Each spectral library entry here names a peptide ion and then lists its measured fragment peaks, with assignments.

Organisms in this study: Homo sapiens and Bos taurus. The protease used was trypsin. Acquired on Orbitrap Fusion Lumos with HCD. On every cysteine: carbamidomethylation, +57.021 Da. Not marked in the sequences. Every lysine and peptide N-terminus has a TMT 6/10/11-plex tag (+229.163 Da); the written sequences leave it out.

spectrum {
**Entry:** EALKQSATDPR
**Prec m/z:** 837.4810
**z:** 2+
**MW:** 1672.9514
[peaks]
moz = 110.071; i = 0.01
moz = 146.858; i = 0.03
moz = 146.860; i = 0.07
moz = 146.863; i = 0.05
moz = 146.867; i = 0.02
moz = 150.309; i = 0.01
moz = 158.092; i = 0.01; ann = y1-NH3
moz = 159.381; i = 0.01
moz = 160.459; i = 0.01
moz = 167.793; i = 0.01
moz = 172.968; i = 0.01
moz = 175.119; i = 0.13; ann = y1
moz = 177.223; i = 0.02
moz = 184.272; i = 0.01
moz = 195.134; i = 0.01
moz = 211.956; i = 0.01
moz = 230.170; i = 0.13; ann = cleaved tag
moz = 236.071; i = 0.02
moz = 254.161; i = 0.03; ann = y2-H2O
moz = 255.145; i = 0.06; ann = y2-NH3
moz = 272.171; i = 1.00; ann = y2
moz = 278.963; i = 0.02
moz = 331.217; i = 0.02; ann = a1
moz = 344.152; i = 0.02
moz = 354.854; i = 0.02
moz = 359.212; i = 0.03; ann = b1
moz = 376.276; i = 0.04
moz = 396.201; i = 0.02
moz = 421.429; i = 0.02
moz = 430.249; i = 0.04; ann = b2
moz = 432.164; i = 0.02
moz = 453.918; i = 0.02
moz = 541.841; i = 0.02
moz = 543.333; i = 0.03; ann = b3
moz = 578.969; i = 0.02
moz = 701.899; i = 0.04; ann = b9 2+
moz = 711.340; i = 0.02
moz = 792.396; i = 0.02
moz = 828.971; i = 0.02; ann = parent-NH3 2+
moz = 860.469; i = 0.03
moz = 872.597; i = 0.03; ann = a4
moz = 900.592; i = 0.09; ann = b4
moz = 973.548; i = 0.03
moz = 1028.646; i = 0.05; ann = b5
moz = 1044.587; i = 0.05
moz = 1115.686; i = 0.02; ann = b6
moz = 1116.677; i = 0.03
moz = 1186.718; i = 0.02; ann = b7
moz = 1187.724; i = 0.03; ann = b7 iso1
moz = 1245.672; i = 0.03
moz = 1246.667; i = 0.03
moz = 1248.679; i = 0.05
moz = 1287.770; i = 0.02; ann = b8
moz = 1288.771; i = 0.03; ann = b8 iso1
moz = 1330.809; i = 0.03
moz = 1358.767; i = 0.02
moz = 1384.781; i = 0.03; ann = b9-H2O
moz = 1385.780; i = 0.04; ann = b9-H2O iso1
moz = 1402.794; i = 0.37; ann = b9
moz = 1403.797; i = 0.43; ann = b9 iso1
moz = 1518.838; i = 0.03
moz = 1519.659; i = 0.02
moz = 1530.464; i = 0.02
moz = 1582.243; i = 0.02
}
Confidence: 99%

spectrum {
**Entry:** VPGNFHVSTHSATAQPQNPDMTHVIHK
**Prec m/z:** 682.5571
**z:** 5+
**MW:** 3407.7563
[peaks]
moz = 110.071; i = 0.33; ann = immonium H
moz = 146.852; i = 0.13
moz = 146.858; i = 0.53
moz = 146.861; i = 1.00
moz = 146.864; i = 0.39
moz = 146.867; i = 0.15
moz = 146.870; i = 0.10
moz = 146.875; i = 0.09
moz = 226.118; i = 0.22; ann = internal QP
moz = 230.170; i = 0.69; ann = cleaved tag
moz = 301.243; i = 0.19; ann = a1
moz = 329.238; i = 0.41; ann = b1
moz = 331.208; i = 0.17
moz = 340.161; i = 0.16; ann = internal PQN
moz = 376.275; i = 0.48; ann = y1
moz = 426.570; i = 0.30
moz = 427.749; i = 0.10
moz = 431.776; i = 0.09; ann = y5 2+
moz = 441.245; i = 0.20; ann = b6 2+
moz = 441.746; i = 0.21; ann = b6 2+ iso1
moz = 459.243; i = 0.15
moz = 464.912; i = 0.10; ann = b11 3+
moz = 465.246; i = 0.19
moz = 482.921; i = 0.09
moz = 489.261; i = 0.11
moz = 491.281; i = 0.09
moz = 513.334; i = 0.65; ann = y2
moz = 516.270; i = 0.14
moz = 516.604; i = 0.19
moz = 567.310; i = 0.15
moz = 570.363; i = 0.10
moz = 575.814; i = 0.10; ann = b9-H2O 2+
moz = 582.234; i = 0.09; ann = internal PDMTH
moz = 597.356; i = 0.20; ann = b4
moz = 626.418; i = 0.58; ann = y3
moz = 626.860; i = 0.12
moz = 639.853; i = 0.10
moz = 653.857; i = 0.22; ann = y9 2+
moz = 654.360; i = 0.37
moz = 688.361; i = 0.09
moz = 711.383; i = 0.15
moz = 716.429; i = 0.13; ann = a5
moz = 723.376; i = 0.09; ann = b12-H2O 2+
moz = 725.486; i = 0.29; ann = y4
moz = 744.424; i = 0.41; ann = b5
moz = 773.901; i = 0.16; ann = b13-H2O 2+
moz = 774.403; i = 0.25; ann = b13-H2O 2+ iso1
moz = 794.384; i = 0.11
moz = 818.428; i = 0.09; ann = b14 2+
moz = 823.939; i = 0.12
moz = 824.440; i = 0.18
moz = 859.952; i = 0.18
moz = 862.545; i = 0.15; ann = y5
moz = 881.481; i = 0.11; ann = b6
moz = 882.958; i = 0.12
moz = 916.547; i = 0.11
moz = 945.565; i = 0.13
moz = 946.065; i = 0.24
moz = 947.993; i = 0.13
moz = 963.595; i = 0.09; ann = y6
moz = 964.592; i = 0.11; ann = y6 iso1
moz = 1210.668; i = 0.13
moz = 1306.713; i = 0.15; ann = y9
moz = 1308.719; i = 0.10
}
Confidence: 99%

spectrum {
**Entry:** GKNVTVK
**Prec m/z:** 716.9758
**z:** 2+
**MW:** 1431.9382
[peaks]
moz = 146.858; i = 0.21
moz = 146.861; i = 0.47
moz = 146.864; i = 0.23
moz = 146.866; i = 0.08
moz = 146.868; i = 0.05
moz = 156.123; i = 0.06
moz = 159.133; i = 0.04
moz = 173.149; i = 0.06
moz = 175.119; i = 0.03
moz = 175.156; i = 0.03
moz = 176.159; i = 0.06
moz = 186.153; i = 0.04
moz = 188.159; i = 0.03
moz = 230.170; i = 0.92; ann = cleaved tag
moz = 287.191; i = 0.04; ann = b1
moz = 301.207; i = 0.05
moz = 376.275; i = 0.35; ann = y1
moz = 473.328; i = 0.08
moz = 473.811; i = 0.03
moz = 475.344; i = 0.09; ann = y2
moz = 576.392; i = 0.11; ann = y3
moz = 587.428; i = 0.09
moz = 603.375; i = 0.04
moz = 616.453; i = 0.08; ann = a2
moz = 639.415; i = 0.05
moz = 644.450; i = 0.11; ann = b2
moz = 661.474; i = 0.04
moz = 662.411; i = 0.04
moz = 674.453; i = 0.05
moz = 702.444; i = 0.05
moz = 707.972; i = 0.04; ann = parent-H2O 2+
moz = 708.469; i = 0.04; ann = parent-NH3 2+
moz = 729.449; i = 0.03
moz = 730.497; i = 0.06; ann = a3
moz = 758.492; i = 0.27; ann = b3
moz = 789.501; i = 0.08; ann = y5
moz = 829.566; i = 0.23; ann = a4
moz = 857.560; i = 0.22; ann = b4
moz = 902.559; i = 0.07
moz = 903.558; i = 0.08
moz = 914.584; i = 0.07
moz = 930.612; i = 0.11; ann = a5
moz = 940.598; i = 0.04; ann = b5-H2O
moz = 958.608; i = 0.24; ann = b5
moz = 992.650; i = 0.04
moz = 1029.679; i = 0.09; ann = a6
moz = 1048.667; i = 0.05
moz = 1049.667; i = 0.06
moz = 1057.676; i = 0.17; ann = b6
moz = 1075.685; i = 0.08
moz = 1106.684; i = 0.03
moz = 1122.714; i = 0.09
moz = 1124.711; i = 0.05
moz = 1203.783; i = 0.16
moz = 1233.803; i = 0.05
moz = 1258.802; i = 0.03
moz = 1259.804; i = 0.07
moz = 1260.804; i = 0.11
moz = 1274.822; i = 0.26
moz = 1275.747; i = 0.10
moz = 1275.820; i = 0.46
moz = 1276.821; i = 0.57
moz = 1277.828; i = 0.89
moz = 1278.829; i = 1.00
}
Confidence: 99%

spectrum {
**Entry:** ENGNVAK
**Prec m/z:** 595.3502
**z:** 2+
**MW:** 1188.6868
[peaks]
moz = 146.841; i = 0.04
moz = 146.846; i = 0.05
moz = 146.849; i = 0.07
moz = 146.852; i = 0.07
moz = 146.857; i = 0.27
moz = 146.860; i = 0.73
moz = 146.864; i = 0.40
moz = 146.866; i = 0.14
moz = 146.869; i = 0.08
moz = 146.872; i = 0.05
moz = 146.875; i = 0.06
moz = 146.877; i = 0.05
moz = 173.149; i = 0.07
moz = 175.118; i = 0.09
moz = 186.153; i = 0.09
moz = 188.159; i = 0.04
moz = 230.170; i = 0.98; ann = cleaved tag
moz = 248.180; i = 0.16
moz = 250.130; i = 0.04
moz = 304.128; i = 0.05
moz = 313.243; i = 0.05
moz = 322.139; i = 0.09
moz = 331.217; i = 0.21; ann = a1
moz = 344.192; i = 0.06
moz = 344.213; i = 0.05
moz = 359.212; i = 0.33; ann = b1
moz = 376.275; i = 0.36; ann = y1
moz = 447.312; i = 0.38; ann = y2
moz = 473.255; i = 0.24; ann = b2
moz = 530.278; i = 0.09; ann = b3
moz = 546.381; i = 0.11; ann = y3
moz = 560.282; i = 0.04
moz = 578.292; i = 0.12
moz = 586.343; i = 0.05; ann = parent-H2O 2+
moz = 586.837; i = 0.20; ann = parent-NH3 2+
moz = 599.299; i = 0.05
moz = 616.324; i = 0.21; ann = a4
moz = 627.293; i = 0.06; ann = b4-NH3
moz = 644.319; i = 0.60; ann = b4
moz = 660.423; i = 0.09; ann = y4
moz = 715.392; i = 0.29; ann = a5
moz = 717.444; i = 0.17; ann = y5
moz = 742.402; i = 0.04
moz = 743.387; i = 0.36; ann = b5
moz = 786.428; i = 0.05; ann = a6
moz = 814.425; i = 0.24; ann = b6
moz = 814.460; i = 0.06; ann = y6-NH3
moz = 831.451; i = 0.04
moz = 831.488; i = 0.22; ann = y6
moz = 832.435; i = 0.15
moz = 879.466; i = 0.05
moz = 943.501; i = 0.05
moz = 960.529; i = 0.15
moz = 1000.524; i = 0.05
moz = 1014.543; i = 0.05
moz = 1015.540; i = 0.11
moz = 1017.552; i = 0.18
moz = 1018.547; i = 0.20
moz = 1031.566; i = 0.14
moz = 1032.566; i = 0.31
moz = 1034.576; i = 0.91
moz = 1035.575; i = 1.00
moz = 1045.350; i = 0.04
moz = 1149.946; i = 0.04
}
Confidence: 99%

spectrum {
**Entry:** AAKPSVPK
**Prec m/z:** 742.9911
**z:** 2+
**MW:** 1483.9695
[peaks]
moz = 146.854; i = 0.04
moz = 146.859; i = 0.24
moz = 146.863; i = 0.21
moz = 146.866; i = 0.07
moz = 146.868; i = 0.04
moz = 146.871; i = 0.03
moz = 173.149; i = 0.04
moz = 176.159; i = 0.03
moz = 178.250; i = 0.03
moz = 186.152; i = 0.04
moz = 188.159; i = 0.04
moz = 230.170; i = 0.88; ann = cleaved tag
moz = 273.212; i = 0.08; ann = a1
moz = 301.207; i = 0.18; ann = b1
moz = 313.243; i = 0.04
moz = 319.210; i = 0.04
moz = 344.249; i = 0.05; ann = a2
moz = 365.255; i = 0.03
moz = 372.244; i = 0.16; ann = b2
moz = 376.275; i = 0.13; ann = y1
moz = 386.260; i = 0.05
moz = 389.270; i = 0.08
moz = 429.302; i = 0.05; ann = internal AK
moz = 443.801; i = 0.03
moz = 455.318; i = 0.03; ann = y2-H2O
moz = 457.297; i = 0.07; ann = b5 2+
moz = 473.328; i = 1.00; ann = y2
moz = 492.833; i = 0.05
moz = 500.339; i = 0.03
moz = 507.332; i = 0.04
moz = 557.373; i = 0.05; ann = y6 2+
moz = 571.375; i = 0.03
moz = 572.373; i = 0.05
moz = 572.396; i = 0.08; ann = y3
moz = 574.386; i = 0.04
moz = 575.384; i = 0.05
moz = 592.891; i = 0.04; ann = y7 2+
moz = 613.422; i = 0.03
moz = 641.418; i = 0.04; ann = y4-H2O
moz = 659.429; i = 0.04; ann = y4
moz = 701.507; i = 0.28; ann = a3
moz = 729.502; i = 0.57; ann = b3
moz = 756.480; i = 0.43; ann = y5
moz = 770.513; i = 0.03
moz = 827.532; i = 0.04
moz = 829.541; i = 0.05
moz = 830.542; i = 0.06
moz = 855.527; i = 0.07
moz = 858.537; i = 0.07
moz = 885.591; i = 0.10; ann = a5
moz = 895.576; i = 0.06; ann = b5-H2O
moz = 913.586; i = 0.16; ann = b5
moz = 984.658; i = 0.30; ann = a6
moz = 994.641; i = 0.03; ann = b6-H2O
moz = 1012.654; i = 0.24; ann = b6
moz = 1113.735; i = 0.06; ann = y6
moz = 1184.774; i = 0.04; ann = y7
moz = 1255.812; i = 0.07
moz = 1326.850; i = 0.09
moz = 1327.850; i = 0.17
moz = 1328.850; i = 0.19
moz = 1329.856; i = 0.20
moz = 1330.858; i = 0.31
moz = 1332.833; i = 0.04
}
Confidence: 99%